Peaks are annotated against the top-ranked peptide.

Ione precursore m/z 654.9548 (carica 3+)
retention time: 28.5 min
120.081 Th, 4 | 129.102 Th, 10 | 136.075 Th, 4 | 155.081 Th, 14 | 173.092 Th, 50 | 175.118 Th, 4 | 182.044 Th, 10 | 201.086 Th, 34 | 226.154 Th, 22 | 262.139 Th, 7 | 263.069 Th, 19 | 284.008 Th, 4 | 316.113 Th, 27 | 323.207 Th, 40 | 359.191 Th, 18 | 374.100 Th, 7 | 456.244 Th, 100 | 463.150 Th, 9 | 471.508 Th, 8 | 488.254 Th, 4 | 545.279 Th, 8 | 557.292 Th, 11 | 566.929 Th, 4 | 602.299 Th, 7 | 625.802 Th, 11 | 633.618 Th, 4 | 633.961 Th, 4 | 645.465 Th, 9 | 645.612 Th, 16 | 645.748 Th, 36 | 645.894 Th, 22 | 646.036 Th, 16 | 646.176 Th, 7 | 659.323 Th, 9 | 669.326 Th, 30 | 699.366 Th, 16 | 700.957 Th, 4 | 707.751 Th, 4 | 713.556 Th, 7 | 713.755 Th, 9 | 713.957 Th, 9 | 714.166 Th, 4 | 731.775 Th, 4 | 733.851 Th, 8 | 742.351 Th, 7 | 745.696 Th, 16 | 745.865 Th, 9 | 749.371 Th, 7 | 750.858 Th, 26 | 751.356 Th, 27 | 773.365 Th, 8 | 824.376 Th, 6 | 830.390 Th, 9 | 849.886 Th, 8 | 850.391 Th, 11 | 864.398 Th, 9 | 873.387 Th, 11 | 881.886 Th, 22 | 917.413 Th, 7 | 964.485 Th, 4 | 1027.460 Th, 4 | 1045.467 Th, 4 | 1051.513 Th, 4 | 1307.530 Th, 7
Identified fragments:
- 262.14: y2
- 359.19: y3
- 456.24: y4
- 557.29: y5
- 699.37: y7
- 964.49: y9
- 1051.51: y10
- 625.80: y12(2+)
- 669.33: y13(2+)
- 750.86: y14(2+)
- 824.38: y15(2+)
- 881.89: y16(2+)
- 201.09: b2
- 316.11: b3
- 463.15: b4
- 742.35: y14-17(2+)
- 849.89: y16-64(2+)
- 173.09: a2
- 633.62: prec-64(3+)
- 226.15: PK internal
- 263.07: DM(ox) internal
- 323.21: PPK internal
- 136.08: imm. Y
- 751.36: y14(2+)+i
- 850.39: y16-64(2+)+i
Call: AEDM(ox)YSAQSHQAATPPKD 99%
Mods: oxidation on M4 | Elemental formula: C81H123N23O32S | Theoretical neutral mass: 1961.8425 Da | Explained intensity: 60% | Bonds covered: 12 of 17 | Protein's organism: Homo sapiens | Measured neutral mass: 1961.843 Da | Residues whose order the peaks leave open: A1-E2, A7-Q8, H10-Q11, K17-D18

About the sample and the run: In terms of species, the sample is from Homo sapiens. The method of fragmentation was HCD.